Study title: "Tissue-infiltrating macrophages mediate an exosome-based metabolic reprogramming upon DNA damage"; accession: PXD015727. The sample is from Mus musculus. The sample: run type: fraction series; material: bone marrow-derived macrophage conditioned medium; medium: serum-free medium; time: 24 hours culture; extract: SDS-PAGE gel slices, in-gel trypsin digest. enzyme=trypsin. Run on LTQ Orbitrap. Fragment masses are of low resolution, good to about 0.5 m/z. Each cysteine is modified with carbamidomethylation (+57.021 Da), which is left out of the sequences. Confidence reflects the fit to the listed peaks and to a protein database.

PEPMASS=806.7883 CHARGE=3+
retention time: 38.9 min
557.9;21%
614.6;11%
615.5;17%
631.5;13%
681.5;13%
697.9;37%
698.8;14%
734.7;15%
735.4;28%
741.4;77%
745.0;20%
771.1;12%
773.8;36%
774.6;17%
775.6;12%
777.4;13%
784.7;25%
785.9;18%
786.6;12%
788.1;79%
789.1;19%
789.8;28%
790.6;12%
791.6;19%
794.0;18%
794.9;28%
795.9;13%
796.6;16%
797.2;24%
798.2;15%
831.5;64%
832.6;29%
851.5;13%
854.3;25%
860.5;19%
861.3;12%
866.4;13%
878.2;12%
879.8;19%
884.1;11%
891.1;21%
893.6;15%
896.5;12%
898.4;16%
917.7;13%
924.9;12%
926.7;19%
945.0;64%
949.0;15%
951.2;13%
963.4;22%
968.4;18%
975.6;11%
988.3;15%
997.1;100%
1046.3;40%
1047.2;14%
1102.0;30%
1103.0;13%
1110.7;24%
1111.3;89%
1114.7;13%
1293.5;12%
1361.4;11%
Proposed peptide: VVEVGSKIYVDDGLISLQVKEK (near certain)
Modified residues: none
Calculated mass: 2417.3417 Da
Matched intensity: 23%
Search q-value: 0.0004
Source protein: Pyruvate kinase PKM (Pkm, P52480)
Protein positions: 167-188
Taxon: Mus musculus
Measured neutral mass: 2417.343 Da
Order not shown by the fragments: V4-G5, I8-Y9, V10-D11, G13-I15, S16-L17, Q18-K22
Ion assignments: 631.5 is y5; 831.5 is y7; 1114.7 is y10; 615.5 is y11 2+; 860.5 is y15 2+; 924.9 is y16 2+; 968.4 is y17 2+; 1046.3 is y19 2+; 697.9 is y19 3+; 1110.7 is y20 2+; 773.8 is y21 3+; 975.6 is b9; 681.5 is b13 2+ or b7-H2O; 832.6 is y7 isotope